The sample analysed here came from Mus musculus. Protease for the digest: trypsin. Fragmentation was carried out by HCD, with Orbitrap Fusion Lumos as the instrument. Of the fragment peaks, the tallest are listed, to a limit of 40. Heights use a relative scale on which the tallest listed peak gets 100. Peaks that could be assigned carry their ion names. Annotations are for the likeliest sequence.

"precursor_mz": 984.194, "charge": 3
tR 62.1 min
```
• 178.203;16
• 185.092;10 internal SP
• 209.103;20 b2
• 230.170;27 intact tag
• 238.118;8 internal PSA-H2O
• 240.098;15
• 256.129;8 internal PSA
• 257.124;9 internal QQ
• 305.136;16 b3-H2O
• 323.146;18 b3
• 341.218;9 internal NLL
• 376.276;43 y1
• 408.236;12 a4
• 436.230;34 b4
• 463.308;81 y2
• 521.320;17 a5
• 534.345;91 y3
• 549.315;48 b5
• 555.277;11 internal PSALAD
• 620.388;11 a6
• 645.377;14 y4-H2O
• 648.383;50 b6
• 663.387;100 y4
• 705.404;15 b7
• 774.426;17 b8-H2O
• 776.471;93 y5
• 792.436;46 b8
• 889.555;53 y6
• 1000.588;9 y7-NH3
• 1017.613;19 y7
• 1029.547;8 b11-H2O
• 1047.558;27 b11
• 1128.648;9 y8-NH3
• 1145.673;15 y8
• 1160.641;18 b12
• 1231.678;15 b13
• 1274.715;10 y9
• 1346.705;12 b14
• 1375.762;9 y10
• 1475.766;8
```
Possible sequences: {"HANLLVGSPSALADQTTEQQLLEASK[TMT6plex]": "99%"}
Elemental formula: C124[13C]4H213N34[15N]O44
Theoretical neutral mass: 2949.5610 Da
Share of listed intensity explained: 96%
Source protein: Aspartate dehydrogenase domain-containing protein (Aspdh, Q9DCQ2)